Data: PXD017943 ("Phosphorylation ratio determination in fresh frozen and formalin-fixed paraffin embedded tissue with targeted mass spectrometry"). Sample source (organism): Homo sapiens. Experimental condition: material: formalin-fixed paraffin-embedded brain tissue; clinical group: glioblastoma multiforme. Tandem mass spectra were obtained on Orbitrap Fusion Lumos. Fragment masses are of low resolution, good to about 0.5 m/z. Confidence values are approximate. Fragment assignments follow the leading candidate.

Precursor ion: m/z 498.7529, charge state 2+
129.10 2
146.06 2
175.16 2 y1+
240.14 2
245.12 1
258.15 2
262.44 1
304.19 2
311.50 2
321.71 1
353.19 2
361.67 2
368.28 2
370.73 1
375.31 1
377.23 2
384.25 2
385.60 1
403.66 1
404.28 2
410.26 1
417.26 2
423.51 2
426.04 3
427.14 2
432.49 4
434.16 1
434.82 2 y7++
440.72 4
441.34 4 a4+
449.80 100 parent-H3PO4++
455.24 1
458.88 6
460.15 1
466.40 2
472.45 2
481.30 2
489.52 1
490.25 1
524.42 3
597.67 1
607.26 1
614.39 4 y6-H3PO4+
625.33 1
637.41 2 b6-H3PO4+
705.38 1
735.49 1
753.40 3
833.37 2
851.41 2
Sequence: KRSPS[Phospho]VSR (probable, 85%) or AGDRT[Phospho]KIR (unlikely, 10%)
PTMs: phosphorylation on S5
Elemental formula: C37H70N15O15P
Monoisotopic mass: 995.4913 Da
Matched intensity: 58%
Bonds covered: 2 of 7
Observed mass: 995.491 Da
Order not fixed by the main ion series: R2-S7